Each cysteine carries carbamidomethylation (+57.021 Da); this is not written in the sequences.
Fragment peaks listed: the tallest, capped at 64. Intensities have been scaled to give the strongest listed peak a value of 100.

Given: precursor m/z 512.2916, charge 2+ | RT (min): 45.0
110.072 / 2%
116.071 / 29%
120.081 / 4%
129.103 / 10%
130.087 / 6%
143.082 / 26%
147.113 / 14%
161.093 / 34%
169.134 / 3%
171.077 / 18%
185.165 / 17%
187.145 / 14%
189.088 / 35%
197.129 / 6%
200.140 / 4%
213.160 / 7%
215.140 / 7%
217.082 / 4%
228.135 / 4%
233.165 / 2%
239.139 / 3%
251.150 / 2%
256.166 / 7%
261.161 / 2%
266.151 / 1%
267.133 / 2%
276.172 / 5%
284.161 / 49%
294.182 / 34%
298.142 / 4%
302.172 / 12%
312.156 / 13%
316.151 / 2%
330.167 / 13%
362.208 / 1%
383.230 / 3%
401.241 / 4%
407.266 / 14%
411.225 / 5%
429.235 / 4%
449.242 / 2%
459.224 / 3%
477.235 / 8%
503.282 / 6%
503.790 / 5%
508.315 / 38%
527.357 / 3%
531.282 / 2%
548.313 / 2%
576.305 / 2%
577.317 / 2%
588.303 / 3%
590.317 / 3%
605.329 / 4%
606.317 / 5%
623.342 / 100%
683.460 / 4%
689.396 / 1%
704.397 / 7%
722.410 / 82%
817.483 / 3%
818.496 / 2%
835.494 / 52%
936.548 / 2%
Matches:
1) STLVN[Deamidated]TLFK, 99%
Modified residues: deamidation on N5 | Chemical formula: C47H78N10O15 | Error: +3.7 ppm | Share of listed intensity explained: 84% | Bond coverage: 8 of 8 | Protein's organism: Homo sapiens | Residues the ladder does not order: none
Labelled peaks: 120.081: imm F, 129.103: y1-H2O, 130.087: y1-NH3, 147.113: y1, 161.093: a2, 171.077: b2-H2O, 185.165: int LV-CO, 187.145: int TL-CO, 189.088: b2, 197.129: int TL-H2O, 213.160: int LV, 215.140: int TL, 217.082: int N[Deamidated]T, 233.165: int LF-CO, 261.161: int LF, 276.172: y2-H2O, 284.161: b3-H2O, 294.182: y2, 298.142: int VN[Deamidated]T-H2O, 302.172: b3, 312.156: int N[Deamidated]TL-H2O, 316.151: int VN[Deamidated]T, 330.167: int N[Deamidated]TL, 362.208: int TLF, 383.230: b4-H2O, 401.241: b4, 407.266: y3, 429.235: int TLVN[Deamidated], 477.235: int N[Deamidated]TLF, 503.282: precursor-H2O 2+, 508.315: y4, 605.329: y5-H2O, 606.317: y5-NH3, 623.342: y5, 704.397: y6-H2O, 722.410: y6, 817.483: y7-H2O, 835.494: y7, 936.548: y8

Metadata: Sample origin: Homo sapiens. The peptides come from proteins digested with trypsin. Ion dissociation was performed by HCD.